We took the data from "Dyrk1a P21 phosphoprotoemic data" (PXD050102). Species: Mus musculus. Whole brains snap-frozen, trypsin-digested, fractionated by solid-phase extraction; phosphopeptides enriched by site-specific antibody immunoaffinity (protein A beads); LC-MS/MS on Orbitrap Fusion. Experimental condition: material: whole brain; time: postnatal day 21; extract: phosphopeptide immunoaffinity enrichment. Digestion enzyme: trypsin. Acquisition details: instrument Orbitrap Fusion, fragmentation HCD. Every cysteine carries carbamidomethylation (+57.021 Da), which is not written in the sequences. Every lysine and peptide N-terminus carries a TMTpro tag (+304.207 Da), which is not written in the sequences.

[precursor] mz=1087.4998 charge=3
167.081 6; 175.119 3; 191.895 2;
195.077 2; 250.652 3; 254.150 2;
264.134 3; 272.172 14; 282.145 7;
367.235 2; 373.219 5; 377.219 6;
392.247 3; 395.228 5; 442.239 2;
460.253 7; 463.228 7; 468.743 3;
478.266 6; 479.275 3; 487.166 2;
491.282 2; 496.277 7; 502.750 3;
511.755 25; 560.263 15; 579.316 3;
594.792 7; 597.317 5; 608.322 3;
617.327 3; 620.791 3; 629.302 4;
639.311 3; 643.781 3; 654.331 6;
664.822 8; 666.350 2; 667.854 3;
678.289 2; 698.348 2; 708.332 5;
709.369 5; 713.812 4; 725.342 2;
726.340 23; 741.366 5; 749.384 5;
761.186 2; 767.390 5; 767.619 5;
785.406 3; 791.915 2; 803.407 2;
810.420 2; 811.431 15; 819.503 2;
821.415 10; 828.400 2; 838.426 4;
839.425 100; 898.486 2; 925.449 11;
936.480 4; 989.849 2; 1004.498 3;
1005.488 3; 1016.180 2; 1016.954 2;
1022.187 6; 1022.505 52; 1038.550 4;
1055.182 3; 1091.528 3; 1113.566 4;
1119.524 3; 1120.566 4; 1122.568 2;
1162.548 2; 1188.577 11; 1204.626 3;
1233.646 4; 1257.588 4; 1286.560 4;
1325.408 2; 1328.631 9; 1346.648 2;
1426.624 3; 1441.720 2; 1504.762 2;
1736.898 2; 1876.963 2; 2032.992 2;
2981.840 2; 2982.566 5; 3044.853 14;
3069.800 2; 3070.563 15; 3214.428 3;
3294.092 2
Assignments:
175.119 → y1 +R
272.172 → y2 +P
373.219 → y3 +T
460.253 → y4 +S
597.317 → y5 +H
654.331 → y6 +G
741.366 → y7 +S
828.400 → y8 +S
925.449 → y9 +P
463.228 → y9²⁺
1022.505 → y10 +P
511.755 → y10²⁺
1286.560 → y12 +PS(+79.97)
643.781 → y12²⁺
392.247 → b1 +S
479.275 → b2 +S
639.311 → b3 +C
726.340 → b4 +S
839.425 → b5 +L
936.480 → b6 +P
1120.566 → b8 +PS
1233.646 → b9 +L
1736.898 → b14
442.239 → y4-H2O
1004.498 → y10-H2O
1005.488 → y10-NH3
502.750 → y10-H2O²⁺
1091.528 → y11-H3PO4
1188.577 → y12-H3PO4
594.792 → y12-H3PO4²⁺
678.289 → y13-H3PO4²⁺
1426.624 → y14-H3PO4
713.812 → y14-H3PO4²⁺
1162.548 → y23-H3PO4²⁺
708.332 → b4-H2O
821.415 → b5-H2O
1504.762 → b12-H2O
1876.963 → b16-H3PO4
698.348 → a4
811.431 → a5
264.134 → int PPS-H2O
282.145 → int PPS
395.228 → int SLPP
496.277 → int PPSLT
Likeliest peptide: SSCSLPPSLTTSTLAS(+79.97)PS(+79.97)PPSSGHSTPR (prob. 95%)
Mods: phosphorylation on S16 and phosphorylation on S18
Elemental formula: C124[13C]7H217N35[15N]2O53P2S
Theoretical neutral mass: 3259.4794 Da
Precursor mass error: -0.6 ppm
Explained intensity: 65%
Backbone bonds with an ion: 20 of 27
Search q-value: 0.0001
From protein: Liprin-alpha-3 (Ppfia3, P60469)
Taxon: Mus musculus
Order taken from the database: P7-S8, T10-L14, A15-S16, P17-S18